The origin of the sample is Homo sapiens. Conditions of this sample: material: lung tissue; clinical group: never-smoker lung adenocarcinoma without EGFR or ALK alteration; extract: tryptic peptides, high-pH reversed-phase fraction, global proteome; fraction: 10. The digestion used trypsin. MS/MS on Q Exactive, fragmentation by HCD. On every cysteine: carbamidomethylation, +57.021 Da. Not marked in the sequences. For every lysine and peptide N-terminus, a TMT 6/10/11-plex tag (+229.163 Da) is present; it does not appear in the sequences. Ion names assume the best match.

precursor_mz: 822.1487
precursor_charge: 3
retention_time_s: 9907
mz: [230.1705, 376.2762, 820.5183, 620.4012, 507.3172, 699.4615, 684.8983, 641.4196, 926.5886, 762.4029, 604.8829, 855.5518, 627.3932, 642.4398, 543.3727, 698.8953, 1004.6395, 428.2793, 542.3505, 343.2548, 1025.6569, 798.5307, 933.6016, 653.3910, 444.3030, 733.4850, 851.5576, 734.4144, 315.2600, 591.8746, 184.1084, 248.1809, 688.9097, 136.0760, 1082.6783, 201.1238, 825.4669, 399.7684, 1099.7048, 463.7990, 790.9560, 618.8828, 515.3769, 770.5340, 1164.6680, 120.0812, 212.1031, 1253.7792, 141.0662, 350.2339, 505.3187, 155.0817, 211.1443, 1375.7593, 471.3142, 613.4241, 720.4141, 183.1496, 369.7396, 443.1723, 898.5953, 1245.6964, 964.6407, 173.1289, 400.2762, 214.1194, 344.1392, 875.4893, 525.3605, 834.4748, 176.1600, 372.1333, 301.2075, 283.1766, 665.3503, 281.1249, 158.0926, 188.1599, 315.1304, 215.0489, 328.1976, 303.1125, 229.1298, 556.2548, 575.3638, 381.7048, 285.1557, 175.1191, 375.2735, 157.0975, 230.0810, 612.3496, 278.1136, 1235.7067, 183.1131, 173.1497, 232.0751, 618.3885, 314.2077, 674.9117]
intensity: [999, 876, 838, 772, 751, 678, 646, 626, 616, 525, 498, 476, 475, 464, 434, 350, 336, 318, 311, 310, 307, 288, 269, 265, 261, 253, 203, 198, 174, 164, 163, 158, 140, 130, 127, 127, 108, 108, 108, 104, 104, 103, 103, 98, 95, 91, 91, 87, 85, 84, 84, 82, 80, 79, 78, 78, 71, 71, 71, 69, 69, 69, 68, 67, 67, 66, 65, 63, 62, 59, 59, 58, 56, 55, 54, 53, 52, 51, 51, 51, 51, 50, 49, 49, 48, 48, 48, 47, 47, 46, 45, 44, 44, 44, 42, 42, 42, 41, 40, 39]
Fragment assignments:
- 376.2762: y_1 +K
- 507.3172: y_2 +M
- 620.4012: y_3 +L
- 733.4850: y_4 +I
- 820.5183: y_5 +S
- 933.6016: y_6 +I
- 1004.6395: y_7 +A
- 1164.6680: y_8 +C
- 1235.7067: y_9 +A
- 343.2548: b_1 +I
- 444.3030: b_2 +T
- 543.3727: b_3 +V
- 642.4398: b_4 +V
- 699.4615: b_5 +G
- 798.5307: b_6 +V
- 855.5518: b_7 +G
- 926.5886: b_8 +A
- 1025.6569: b_9 +V
- 1082.6783: b_10 +G
- 1375.7593: y_11-CH4SO
- 525.3605: b_3-H2O
- 315.2600: a_1
- 515.3769: a_3
- 770.5340: a_6
- 898.5953: a_8
- 157.0975: int. VG
- 173.1289: int. TV-CO
- 183.1131: int. TV-H2O
- 201.1238: int. TV
- 214.1194: int. GVG
- 232.0751: int. AC
- 285.1557: int. GVGA
- 303.1125: int. ACA
- 314.2077: int. ISI
- 230.1705: whole tag
Hits: {"ITVVGVGAVGM[+15.9949]ACAISILMK": 0.90}
Molecular formula: C103[13C]8H196N24[15N]2O29S3
Matched intensity: 55%
From protein: L-lactate dehydrogenase A chain (LDHA, P00338)
Location: 23-42
Neutral mass: 2463.424 Da